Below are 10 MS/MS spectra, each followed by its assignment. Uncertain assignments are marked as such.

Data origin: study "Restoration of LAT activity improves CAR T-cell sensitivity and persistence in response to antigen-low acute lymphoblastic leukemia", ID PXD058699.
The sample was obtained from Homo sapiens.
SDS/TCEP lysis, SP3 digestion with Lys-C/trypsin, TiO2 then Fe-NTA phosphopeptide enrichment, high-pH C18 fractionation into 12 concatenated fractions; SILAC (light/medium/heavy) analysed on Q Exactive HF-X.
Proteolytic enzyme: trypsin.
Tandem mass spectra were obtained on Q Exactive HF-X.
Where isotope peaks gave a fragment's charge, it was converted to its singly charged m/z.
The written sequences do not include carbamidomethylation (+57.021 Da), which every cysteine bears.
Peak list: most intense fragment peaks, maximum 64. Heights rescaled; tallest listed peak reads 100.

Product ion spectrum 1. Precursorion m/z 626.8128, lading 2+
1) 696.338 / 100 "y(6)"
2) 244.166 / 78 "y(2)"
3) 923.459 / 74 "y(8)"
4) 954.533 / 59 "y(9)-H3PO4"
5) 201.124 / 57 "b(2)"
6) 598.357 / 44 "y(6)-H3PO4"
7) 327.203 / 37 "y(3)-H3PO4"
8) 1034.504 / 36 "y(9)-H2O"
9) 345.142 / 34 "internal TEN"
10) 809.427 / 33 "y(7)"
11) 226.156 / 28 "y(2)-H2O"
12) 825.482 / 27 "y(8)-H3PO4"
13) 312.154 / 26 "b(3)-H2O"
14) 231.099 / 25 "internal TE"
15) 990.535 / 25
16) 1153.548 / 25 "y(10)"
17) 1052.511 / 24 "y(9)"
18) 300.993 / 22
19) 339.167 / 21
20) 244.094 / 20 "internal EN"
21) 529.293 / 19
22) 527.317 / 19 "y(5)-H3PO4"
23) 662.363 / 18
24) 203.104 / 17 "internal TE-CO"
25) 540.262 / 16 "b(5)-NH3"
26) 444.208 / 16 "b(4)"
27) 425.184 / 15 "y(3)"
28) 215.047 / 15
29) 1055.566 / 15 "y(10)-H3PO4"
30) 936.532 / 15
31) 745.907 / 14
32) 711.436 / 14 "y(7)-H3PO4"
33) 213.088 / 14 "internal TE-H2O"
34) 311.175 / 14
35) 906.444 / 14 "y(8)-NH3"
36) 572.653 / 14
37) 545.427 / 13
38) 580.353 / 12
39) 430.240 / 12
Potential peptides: {"VTENLASLT[+79.9663]PK": 0.98}
Backbone bonds with an ion: 7 of 10; From protein: Splicing factor ESS-2 homolog (ESS2, Q96DF8); Neutral mass: 1251.611 Da; Residues the ladder does not order: A6-L8, P10-K11

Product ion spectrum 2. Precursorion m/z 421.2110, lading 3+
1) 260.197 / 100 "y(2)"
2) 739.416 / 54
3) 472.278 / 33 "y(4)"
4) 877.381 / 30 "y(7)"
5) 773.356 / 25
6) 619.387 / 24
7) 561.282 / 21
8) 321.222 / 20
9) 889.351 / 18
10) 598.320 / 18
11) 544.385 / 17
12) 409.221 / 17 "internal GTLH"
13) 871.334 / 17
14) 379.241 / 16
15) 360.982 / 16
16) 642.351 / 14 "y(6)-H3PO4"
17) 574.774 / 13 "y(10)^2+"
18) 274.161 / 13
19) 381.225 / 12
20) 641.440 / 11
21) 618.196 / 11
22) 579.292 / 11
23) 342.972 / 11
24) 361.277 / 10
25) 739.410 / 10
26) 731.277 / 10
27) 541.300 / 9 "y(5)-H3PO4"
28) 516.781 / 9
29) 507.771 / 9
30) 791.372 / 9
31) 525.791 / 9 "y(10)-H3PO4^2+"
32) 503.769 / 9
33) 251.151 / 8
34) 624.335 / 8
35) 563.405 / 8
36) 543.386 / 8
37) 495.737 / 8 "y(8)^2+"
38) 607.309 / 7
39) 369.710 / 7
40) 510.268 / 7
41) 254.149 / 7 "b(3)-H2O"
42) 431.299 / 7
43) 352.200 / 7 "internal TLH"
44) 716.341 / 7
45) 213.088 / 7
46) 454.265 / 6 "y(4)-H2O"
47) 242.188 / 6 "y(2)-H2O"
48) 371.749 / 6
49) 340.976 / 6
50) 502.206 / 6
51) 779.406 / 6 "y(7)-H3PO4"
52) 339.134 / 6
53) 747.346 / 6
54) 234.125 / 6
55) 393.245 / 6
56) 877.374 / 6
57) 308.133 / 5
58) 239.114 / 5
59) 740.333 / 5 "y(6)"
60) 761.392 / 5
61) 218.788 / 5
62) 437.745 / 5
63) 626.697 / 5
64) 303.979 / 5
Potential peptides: {"IGTLHTS[+79.9663]PDLK": 0.95}
Backbone bonds with an ion: 6 of 10; From protein: BLOC-2 complex member HPS5 (HPS5, Q9UPZ3); Neutral mass: 1260.611 Da; Residues the ladder does not order: G2-T3, T6-S7, P8-D9, L10-K11

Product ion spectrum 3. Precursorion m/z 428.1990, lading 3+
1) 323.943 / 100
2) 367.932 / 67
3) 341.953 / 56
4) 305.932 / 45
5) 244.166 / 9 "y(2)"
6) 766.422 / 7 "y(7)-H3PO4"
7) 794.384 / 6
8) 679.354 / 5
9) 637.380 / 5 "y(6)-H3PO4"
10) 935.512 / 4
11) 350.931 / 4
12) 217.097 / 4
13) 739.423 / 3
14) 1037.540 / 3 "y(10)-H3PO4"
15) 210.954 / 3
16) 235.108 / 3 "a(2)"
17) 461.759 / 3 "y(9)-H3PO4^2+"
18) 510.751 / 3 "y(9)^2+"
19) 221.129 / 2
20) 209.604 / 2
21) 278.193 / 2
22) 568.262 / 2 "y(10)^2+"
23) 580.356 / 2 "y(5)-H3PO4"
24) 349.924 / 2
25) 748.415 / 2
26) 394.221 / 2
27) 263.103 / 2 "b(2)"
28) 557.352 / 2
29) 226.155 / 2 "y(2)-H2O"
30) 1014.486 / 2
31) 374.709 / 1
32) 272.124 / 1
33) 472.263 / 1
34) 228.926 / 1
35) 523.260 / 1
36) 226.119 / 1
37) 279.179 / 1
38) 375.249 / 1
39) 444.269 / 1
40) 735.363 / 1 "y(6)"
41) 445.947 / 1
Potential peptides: {"FDGVEGPRT[+79.9663]PK": 0.90}
Backbone bonds with an ion: 4 of 10; From protein: La-related protein 1 (LARP1, Q6PKG0); Neutral mass: 1281.575 Da; Residues the ladder does not order: G3-E5, G6-T9, P10-K11

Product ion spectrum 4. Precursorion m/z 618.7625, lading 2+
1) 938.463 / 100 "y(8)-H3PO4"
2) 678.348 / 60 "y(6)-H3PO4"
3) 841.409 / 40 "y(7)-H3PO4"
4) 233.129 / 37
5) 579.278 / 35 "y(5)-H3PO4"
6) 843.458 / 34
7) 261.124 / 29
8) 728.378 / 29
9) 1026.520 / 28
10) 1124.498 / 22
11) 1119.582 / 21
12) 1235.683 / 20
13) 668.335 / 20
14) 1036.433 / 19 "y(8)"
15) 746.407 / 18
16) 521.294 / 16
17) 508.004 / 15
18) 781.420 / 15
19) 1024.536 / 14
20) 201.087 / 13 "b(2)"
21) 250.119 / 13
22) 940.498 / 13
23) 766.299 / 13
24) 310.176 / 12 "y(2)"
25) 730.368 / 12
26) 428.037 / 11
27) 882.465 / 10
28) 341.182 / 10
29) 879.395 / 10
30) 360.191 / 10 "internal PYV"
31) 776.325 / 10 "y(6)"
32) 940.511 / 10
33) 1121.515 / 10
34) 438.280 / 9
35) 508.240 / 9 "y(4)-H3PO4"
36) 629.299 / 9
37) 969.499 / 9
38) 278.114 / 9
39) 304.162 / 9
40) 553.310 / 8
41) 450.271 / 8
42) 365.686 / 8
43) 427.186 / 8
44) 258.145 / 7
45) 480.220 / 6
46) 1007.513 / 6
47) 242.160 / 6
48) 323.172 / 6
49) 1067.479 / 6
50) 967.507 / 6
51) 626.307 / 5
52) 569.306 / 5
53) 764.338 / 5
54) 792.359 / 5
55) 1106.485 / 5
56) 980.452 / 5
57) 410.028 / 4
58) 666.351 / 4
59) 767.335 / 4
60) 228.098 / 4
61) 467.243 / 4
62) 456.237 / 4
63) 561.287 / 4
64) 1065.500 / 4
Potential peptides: {"AEPYVAS[+79.9663]EYK": 0.99}
Backbone bonds with an ion: 3 of 9; From protein: Dedicator of cytokinesis protein 9 (DOCK9, Q9BZ29); Neutral mass: 1235.510 Da; Residues the ladder does not order: A1-E2, P3-Y4, V5-E8, Y9-K10

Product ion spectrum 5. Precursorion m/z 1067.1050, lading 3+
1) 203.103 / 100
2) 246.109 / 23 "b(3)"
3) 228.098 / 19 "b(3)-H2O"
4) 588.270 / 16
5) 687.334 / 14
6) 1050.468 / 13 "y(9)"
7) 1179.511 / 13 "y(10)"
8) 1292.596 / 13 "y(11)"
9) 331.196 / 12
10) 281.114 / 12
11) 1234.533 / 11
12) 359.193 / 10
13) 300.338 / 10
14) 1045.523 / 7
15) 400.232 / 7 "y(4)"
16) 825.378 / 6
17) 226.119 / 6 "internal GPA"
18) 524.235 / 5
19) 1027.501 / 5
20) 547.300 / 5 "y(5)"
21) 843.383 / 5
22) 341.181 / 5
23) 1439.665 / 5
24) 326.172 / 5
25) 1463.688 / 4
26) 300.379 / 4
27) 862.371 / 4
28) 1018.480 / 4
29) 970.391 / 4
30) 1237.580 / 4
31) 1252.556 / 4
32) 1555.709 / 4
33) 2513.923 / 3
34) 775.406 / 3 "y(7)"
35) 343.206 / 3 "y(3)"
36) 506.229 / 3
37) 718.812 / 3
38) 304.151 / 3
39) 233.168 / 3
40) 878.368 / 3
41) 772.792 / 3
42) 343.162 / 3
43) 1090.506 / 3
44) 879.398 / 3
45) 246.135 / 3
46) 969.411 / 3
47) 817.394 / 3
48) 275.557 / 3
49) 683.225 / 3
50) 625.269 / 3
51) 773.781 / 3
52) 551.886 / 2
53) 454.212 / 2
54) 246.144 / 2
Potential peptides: {"ASSDLCDLVS[+79.9663]NQS[+79.9663]AEGLLEDCDLFGPAR": 0.65, "ASSLDCDLVS[+79.9663]NQS[+79.9663]AEGLLEDCDLFGPAR": 0.15}
The order of two neighbouring residues is in doubt.
Neutral mass: 3198.293 Da

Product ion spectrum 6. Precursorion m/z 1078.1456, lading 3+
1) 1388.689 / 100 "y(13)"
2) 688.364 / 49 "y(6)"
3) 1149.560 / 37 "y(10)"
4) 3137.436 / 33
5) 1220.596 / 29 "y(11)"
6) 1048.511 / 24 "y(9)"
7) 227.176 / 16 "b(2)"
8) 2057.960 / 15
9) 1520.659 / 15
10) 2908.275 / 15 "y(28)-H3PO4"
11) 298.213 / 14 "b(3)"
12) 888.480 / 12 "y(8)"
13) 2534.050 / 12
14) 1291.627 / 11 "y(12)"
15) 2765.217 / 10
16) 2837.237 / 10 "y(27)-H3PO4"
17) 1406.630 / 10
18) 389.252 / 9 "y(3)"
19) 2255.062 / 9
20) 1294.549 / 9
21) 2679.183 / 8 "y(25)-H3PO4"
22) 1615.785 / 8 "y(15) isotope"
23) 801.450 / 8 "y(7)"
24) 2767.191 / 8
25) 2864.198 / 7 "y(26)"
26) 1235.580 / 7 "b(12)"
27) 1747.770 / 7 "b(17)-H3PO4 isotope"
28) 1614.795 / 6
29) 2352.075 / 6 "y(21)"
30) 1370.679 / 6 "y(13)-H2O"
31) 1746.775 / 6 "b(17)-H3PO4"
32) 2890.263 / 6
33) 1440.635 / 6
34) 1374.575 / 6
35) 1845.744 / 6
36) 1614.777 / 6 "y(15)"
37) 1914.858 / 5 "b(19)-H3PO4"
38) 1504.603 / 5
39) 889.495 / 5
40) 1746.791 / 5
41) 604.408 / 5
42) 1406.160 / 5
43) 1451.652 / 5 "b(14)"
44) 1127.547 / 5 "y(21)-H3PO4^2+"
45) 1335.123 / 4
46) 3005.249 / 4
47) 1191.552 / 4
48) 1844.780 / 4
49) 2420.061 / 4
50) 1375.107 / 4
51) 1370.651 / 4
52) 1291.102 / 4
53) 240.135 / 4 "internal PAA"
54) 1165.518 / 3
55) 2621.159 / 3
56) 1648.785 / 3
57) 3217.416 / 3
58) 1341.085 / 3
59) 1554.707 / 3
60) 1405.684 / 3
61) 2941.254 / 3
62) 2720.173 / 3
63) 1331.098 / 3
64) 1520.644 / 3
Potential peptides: {"LLAASGSNS[+79.9663]PTRSES[+79.9663]PEPAATCSLPSDLTR": 0.55, "LLAASGS[+79.9663]NSPTRSES[+79.9663]PEPAATCSLPSDLTR": 0.20, "LLAAS[+79.9663]GSNSPTRSES[+79.9663]PEPAATCSLPSDLTR": 0.15}
The peaks do not settle the modification site.
From protein: CREB/ATF bZIP transcription factor (CREBZF, Q9NS37); Neutral mass: 3231.415 Da

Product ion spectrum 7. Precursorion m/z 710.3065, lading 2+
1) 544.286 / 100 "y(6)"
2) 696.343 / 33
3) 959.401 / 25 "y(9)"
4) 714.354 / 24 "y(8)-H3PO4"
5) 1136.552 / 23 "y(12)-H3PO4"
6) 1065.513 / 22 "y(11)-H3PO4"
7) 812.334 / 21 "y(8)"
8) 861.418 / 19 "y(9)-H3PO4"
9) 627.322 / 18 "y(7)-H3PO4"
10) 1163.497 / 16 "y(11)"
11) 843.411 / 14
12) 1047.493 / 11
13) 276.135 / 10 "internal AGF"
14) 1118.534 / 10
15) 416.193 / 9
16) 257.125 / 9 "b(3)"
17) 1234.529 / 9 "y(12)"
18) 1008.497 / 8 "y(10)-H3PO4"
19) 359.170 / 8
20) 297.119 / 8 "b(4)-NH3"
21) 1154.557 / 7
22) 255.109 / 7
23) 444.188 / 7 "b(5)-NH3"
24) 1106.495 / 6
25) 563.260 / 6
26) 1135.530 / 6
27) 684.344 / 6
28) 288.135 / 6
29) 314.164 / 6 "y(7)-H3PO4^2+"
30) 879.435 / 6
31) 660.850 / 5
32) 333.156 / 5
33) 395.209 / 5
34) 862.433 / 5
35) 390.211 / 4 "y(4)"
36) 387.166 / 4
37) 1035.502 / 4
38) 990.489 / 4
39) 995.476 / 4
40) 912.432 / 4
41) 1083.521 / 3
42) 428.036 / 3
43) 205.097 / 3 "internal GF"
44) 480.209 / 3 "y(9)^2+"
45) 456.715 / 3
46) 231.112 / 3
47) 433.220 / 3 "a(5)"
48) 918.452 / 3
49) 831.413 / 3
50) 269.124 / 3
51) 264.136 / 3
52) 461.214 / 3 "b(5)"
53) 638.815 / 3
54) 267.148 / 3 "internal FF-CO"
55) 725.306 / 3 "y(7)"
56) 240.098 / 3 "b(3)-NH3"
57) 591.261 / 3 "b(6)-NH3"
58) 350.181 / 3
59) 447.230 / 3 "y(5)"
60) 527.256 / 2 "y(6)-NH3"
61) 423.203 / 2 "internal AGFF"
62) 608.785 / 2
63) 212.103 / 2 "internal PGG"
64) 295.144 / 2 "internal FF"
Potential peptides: {"GQAGFFST[+79.9663]PGGASR": 0.99}
Backbone bonds with an ion: 8 of 13; From protein: Exocyst complex component 8 (EXOC8, Q8IYI6); Neutral mass: 1418.598 Da; Residues the ladder does not order: G1-Q2, G4-F5, G11-R14

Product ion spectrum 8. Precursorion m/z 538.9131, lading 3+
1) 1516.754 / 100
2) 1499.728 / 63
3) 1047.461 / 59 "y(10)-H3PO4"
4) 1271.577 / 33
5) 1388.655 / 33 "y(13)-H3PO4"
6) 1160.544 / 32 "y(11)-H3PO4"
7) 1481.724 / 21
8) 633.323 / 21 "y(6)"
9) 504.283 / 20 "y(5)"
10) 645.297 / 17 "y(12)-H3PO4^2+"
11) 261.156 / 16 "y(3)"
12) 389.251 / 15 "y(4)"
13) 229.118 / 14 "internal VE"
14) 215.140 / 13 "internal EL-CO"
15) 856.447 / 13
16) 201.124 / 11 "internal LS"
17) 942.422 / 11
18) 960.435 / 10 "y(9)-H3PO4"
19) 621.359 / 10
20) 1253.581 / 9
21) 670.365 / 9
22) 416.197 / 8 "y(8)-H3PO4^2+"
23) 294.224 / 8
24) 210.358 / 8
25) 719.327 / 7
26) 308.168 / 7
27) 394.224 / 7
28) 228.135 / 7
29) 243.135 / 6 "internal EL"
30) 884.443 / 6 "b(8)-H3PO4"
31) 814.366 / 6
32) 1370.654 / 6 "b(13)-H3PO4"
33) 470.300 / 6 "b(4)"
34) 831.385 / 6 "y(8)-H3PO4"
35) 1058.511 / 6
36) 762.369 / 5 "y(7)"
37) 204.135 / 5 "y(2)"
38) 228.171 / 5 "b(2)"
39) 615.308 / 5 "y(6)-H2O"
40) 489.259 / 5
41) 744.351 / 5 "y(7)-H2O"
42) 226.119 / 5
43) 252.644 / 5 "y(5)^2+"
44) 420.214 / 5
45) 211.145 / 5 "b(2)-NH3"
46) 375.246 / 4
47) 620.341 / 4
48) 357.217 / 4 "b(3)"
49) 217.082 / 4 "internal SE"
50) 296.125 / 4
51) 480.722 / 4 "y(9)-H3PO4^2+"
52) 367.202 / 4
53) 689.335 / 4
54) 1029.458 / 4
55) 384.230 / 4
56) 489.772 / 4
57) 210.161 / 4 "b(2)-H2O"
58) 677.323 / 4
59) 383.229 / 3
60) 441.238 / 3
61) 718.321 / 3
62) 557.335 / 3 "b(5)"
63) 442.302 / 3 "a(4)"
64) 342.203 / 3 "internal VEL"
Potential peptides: {"KVELSES[+79.9663]EEDKGGK": 0.99}
Backbone bonds with an ion: 10 of 13; From protein: Serine/arginine repetitive matrix protein 1 (SRRM1, Q8IYB3); Neutral mass: 1613.717 Da; Residues the ladder does not order: K1-V2, E6-S7, G13-K14

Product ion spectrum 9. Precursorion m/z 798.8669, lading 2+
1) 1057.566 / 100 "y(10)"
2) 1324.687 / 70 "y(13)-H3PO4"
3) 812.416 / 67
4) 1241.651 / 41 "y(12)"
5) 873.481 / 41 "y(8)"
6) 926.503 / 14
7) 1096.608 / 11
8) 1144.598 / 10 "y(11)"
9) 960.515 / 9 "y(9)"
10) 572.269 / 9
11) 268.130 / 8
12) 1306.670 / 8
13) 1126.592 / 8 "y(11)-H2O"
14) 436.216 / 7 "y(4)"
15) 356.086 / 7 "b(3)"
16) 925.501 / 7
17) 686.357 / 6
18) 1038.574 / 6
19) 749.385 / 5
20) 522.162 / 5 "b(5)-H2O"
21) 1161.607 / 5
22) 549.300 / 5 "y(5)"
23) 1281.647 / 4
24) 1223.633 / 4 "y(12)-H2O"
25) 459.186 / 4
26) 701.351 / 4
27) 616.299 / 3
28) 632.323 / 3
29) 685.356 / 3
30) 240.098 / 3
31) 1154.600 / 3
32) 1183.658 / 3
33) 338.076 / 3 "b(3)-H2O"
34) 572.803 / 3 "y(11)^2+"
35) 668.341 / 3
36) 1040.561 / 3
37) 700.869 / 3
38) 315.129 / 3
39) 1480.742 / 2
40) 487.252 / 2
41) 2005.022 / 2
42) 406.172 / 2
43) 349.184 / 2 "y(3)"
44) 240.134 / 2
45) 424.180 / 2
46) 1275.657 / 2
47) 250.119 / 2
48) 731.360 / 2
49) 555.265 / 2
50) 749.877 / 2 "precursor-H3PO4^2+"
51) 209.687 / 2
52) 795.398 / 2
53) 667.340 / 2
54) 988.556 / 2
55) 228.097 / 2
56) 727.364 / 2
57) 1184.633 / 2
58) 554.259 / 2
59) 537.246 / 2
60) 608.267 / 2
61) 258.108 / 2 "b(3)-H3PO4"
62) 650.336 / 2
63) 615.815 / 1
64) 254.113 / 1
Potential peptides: {"SST[+79.9663]PSPSPLNLSSSR": 0.45, "S[+79.9663]STPSPSPLNLSSSR": 0.35, "SS[+79.9663]TPSPSPLNLSSSR": 0.15}
The peaks do not settle the modification site.
From protein: Zinc finger E-box-binding homeobox 1 (ZEB1, P37275); Neutral mass: 1595.719 Da

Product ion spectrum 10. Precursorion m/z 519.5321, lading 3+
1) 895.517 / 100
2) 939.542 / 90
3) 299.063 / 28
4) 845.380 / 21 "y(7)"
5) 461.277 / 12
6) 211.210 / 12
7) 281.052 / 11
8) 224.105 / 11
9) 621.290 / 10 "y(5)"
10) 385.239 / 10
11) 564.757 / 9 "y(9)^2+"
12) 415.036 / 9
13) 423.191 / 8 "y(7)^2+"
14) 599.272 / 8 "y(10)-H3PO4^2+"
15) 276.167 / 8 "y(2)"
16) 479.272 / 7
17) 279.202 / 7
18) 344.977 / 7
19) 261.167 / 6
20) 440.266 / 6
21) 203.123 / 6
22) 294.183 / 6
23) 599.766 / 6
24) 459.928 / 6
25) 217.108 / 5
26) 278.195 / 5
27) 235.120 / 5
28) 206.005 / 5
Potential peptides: {"TCS[+79.9663]PWSHSEETR": 0.85}
Backbone bonds with an ion: 4 of 11; From protein: Uncharacterized protein KIAA0232 (KIAA0232, Q92628); Neutral mass: 1555.574 Da; Residues the ladder does not order: T1-S3, P4-W5, S6-H7, S8-E10, T11-R12